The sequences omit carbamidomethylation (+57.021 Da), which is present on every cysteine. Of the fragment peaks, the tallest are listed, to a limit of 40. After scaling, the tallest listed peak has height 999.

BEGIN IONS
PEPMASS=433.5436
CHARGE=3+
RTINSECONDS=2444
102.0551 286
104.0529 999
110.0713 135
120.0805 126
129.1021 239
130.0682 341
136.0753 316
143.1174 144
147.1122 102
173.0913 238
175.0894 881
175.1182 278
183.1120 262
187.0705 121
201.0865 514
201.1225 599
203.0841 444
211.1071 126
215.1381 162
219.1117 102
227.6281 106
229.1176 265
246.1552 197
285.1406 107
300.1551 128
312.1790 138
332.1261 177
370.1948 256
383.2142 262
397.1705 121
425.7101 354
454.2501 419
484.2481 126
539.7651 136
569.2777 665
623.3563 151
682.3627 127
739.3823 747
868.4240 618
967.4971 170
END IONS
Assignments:
175.1182 y1 +R
246.1552 y2 +A
383.2142 y3 +H
454.2501 y4 +A
227.6281 y4 2+
569.2777 y5 +D
285.1406 y5 2+
682.3627 y6 +L
739.3823 y7 +G
370.1948 y7 2+
868.4240 y8 +E
967.4971 y9 +V
484.2481 y9 2+
203.0841 b2 +MA
332.1261 b3 +E
425.7101 y8-H2O 2+
539.7651 y10-H2O 2+
175.0894 a2
173.0913 internal AE-CO
187.0705 internal EG
201.0865 internal AE
201.1225 internal EV-CO
211.1071 internal EV-H2O
229.1176 internal EV
300.1551 internal AEV
102.0551 immonium E
104.0529 immonium M
110.0713 immonium H
Top candidate: MAEVEGLDAHAR
Conf.: 0.99
PTMs: none
Chemical formula: C53H87N17O19S
Theoretical neutral mass: 1297.6085 Da
Precursor mass error: +0.4 ppm
Cleavages seen: 10 of 11
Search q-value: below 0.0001
Precursor neutral mass: 1297.609 Da
Residues whose order the peaks leave open: M1-A2

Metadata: Sample: Marchantia polymorpha. Experimental condition: run type: fraction series; material: thallus with rhizoids; pooled conditions: Tak-1, Tak-2, Mpfer-1, Mpmri-1; extract: strong cation exchange fractionation; fraction: SCX fraction 8. Proteins were subjected to digestion with trypsin. Instrument used: Q Exactive Plus. Fragmentation used: HCD.